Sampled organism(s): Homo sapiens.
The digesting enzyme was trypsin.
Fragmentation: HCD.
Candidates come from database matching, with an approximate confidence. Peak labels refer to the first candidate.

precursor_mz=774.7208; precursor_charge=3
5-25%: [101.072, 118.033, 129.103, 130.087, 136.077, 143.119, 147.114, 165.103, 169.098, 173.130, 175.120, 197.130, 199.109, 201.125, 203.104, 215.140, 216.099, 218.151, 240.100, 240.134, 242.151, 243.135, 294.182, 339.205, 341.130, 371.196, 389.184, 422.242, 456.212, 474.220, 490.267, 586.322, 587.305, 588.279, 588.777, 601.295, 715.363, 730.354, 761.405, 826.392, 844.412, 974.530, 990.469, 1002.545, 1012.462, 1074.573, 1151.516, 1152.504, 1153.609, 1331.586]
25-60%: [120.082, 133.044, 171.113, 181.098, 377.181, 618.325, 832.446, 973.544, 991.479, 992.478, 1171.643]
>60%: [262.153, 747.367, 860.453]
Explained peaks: 175.12 [y1], 262.15 [y2], 377.18 [y3], 490.27 [y4], 618.33 [y5], 747.37 [y6], 860.45 [y7], 973.54 [y8], 1074.57 [y9], 1171.64 [y10], 586.32 [y10 2+], 171.11 [b2], 474.22 [b5], 587.31 [b6], 715.36 [b7], 844.41 [b8], 991.48 [b9], 1151.52 [b10], 601.30 [y5-NH3], 730.35 [y6-NH3], 1153.61 [y10-H2O], 240.13 [b3-H2O], 456.21 [b5-H2O], 826.39 [b8-H2O], 1331.59 [b12-H2O], 143.12 [a2], 181.10 [internal-PT-H2O], 197.13 [internal-TI-H2O], 199.11 [internal-PT], 215.14 [internal-TI], 242.15 [internal-LQ], 243.14 [internal-EL], 371.20 [internal-ELQ], 101.07 [imm. Q], 120.08 [imm. F], 133.04 [imm. C(cam)], 992.48 [b9 isotope]
Sequence: IGSSELQEFC(cam)PTILQ(deam)QLDSR (confident)
Mods: carbamidomethylation on C10 and deamidation on Q15
Molecular formula: C99H160N26O36S
Theoretical neutral mass: 2321.1209 Da
Error: +8.5 ppm
Taxon: Homo sapiens
Precursor neutral mass: 2321.141 Da
Stretches of unproven order: I1-G2, S3-E5